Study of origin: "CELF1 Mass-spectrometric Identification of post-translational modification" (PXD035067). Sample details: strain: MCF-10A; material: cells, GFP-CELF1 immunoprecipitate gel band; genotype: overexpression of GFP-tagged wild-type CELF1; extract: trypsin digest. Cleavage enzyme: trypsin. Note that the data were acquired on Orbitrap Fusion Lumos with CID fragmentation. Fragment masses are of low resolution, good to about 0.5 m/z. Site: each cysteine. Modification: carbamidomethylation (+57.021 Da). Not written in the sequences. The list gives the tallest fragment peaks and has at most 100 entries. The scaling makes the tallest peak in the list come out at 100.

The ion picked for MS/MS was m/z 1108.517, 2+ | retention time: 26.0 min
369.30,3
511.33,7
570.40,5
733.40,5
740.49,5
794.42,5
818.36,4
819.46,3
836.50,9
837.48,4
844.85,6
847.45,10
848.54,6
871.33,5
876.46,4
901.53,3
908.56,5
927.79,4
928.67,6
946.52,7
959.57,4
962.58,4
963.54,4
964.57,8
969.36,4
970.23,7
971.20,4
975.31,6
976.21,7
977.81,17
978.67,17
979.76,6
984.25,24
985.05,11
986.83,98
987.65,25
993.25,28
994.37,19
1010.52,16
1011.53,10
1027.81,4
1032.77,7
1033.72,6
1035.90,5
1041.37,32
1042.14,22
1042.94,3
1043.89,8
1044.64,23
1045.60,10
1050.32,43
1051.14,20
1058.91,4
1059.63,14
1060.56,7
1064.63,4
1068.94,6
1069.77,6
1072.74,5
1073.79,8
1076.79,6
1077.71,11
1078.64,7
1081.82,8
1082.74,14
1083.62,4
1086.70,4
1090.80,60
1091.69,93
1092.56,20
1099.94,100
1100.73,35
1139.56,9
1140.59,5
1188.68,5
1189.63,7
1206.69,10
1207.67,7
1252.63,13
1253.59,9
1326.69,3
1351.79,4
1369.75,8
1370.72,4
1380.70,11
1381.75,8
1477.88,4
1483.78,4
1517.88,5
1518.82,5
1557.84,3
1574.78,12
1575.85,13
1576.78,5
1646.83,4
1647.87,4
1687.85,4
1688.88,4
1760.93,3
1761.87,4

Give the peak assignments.
y3 = 369.30 | b5-H2O = 511.33 | y6 = 733.40 | b8-H2O = 818.36 | b8 = 836.50 | b8 isotope = 837.48 | y7 = 847.45 | y7 isotope = 848.54 | b9-H2O = 946.52 | b9 = 964.57 | y17-H2O++ = 977.81 | y17++ = 986.83 | b17++ = 993.25 | y8 = 1010.52 | y8 isotope = 1011.53 | b18++ = 1050.32 | b10-H2O = 1059.63 | b10 = 1077.71 | b10 isotope = 1078.64 | precursor-H2O++ = 1099.94 | y9 = 1139.56 | y9 isotope = 1140.59 | b11-H2O = 1188.68 | b11-NH3 = 1189.63 | b11 = 1206.69 | b11 isotope = 1207.67 | y10 = 1252.63 | y10 isotope = 1253.59 | b12-H2O = 1351.79 | b12 = 1369.75 | b12 isotope = 1370.72 | y11 = 1380.70 | y11 isotope = 1381.75 | b13 = 1483.78 | y12 = 1517.88 | y12 isotope = 1518.82 | y13-NH3 = 1557.84 | y13 = 1574.78 | y13 isotope = 1575.85 | b14 = 1646.83 | b14 isotope = 1647.87 | y14 = 1687.85 | y14 isotope = 1688.88 | b15 = 1760.93 | b15 isotope = 1761.87

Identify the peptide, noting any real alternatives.
EDGNILGHKLEYNYNSHNV (very high, 99%)

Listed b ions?
b8, b9, b10, b11, b12, b13, b14, b15, b17 and b18.

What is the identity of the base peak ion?
m/z 1099.94 is precursor-H2O++: the whole peptide after loss of water.